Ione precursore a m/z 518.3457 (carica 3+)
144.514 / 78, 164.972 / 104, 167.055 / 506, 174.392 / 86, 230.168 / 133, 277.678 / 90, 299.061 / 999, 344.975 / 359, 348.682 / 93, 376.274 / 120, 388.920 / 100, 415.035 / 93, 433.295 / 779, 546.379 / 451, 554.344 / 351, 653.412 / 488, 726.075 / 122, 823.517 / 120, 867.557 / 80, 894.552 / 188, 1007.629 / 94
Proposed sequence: [TMT6plex]-PVQVIGALIGK[TMT6plex] (high, 99%)
Modified residues: a TMT 6/10/11-plex tag on the N-terminus and a TMT 6/10/11-plex tag on K11; Chemical formula: C67[13C]8H131N15[15N]2O17; Calculated monoisotopic mass: 1552.0118 Da; Precursor mass error: +2.2 ppm; Cleavages seen: 7 of 10; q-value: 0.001; Protein's organism: Homo sapiens; Precursor neutral mass: 1552.015 Da; Order taken from the database: P1-Q3, I5-G6
Fragment ions: cleaved tag = 230.168; y1 = 376.274; y2 = 433.295; y3 = 546.379; b3 = 554.344; b4 = 653.412; b6 = 823.517; b7 = 894.552; b8 = 1007.629

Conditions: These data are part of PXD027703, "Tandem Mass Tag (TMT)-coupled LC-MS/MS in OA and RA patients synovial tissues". Sample from Homo sapiens. Experimental condition: run type: fraction series; material: synovial tissue; mixed groups: rheumatoid arthritis pools and osteoarthritis pools; extract: high pH reversed-phase peptide fraction. Cleaved with trypsin. Setup: Q Exactive, HCD.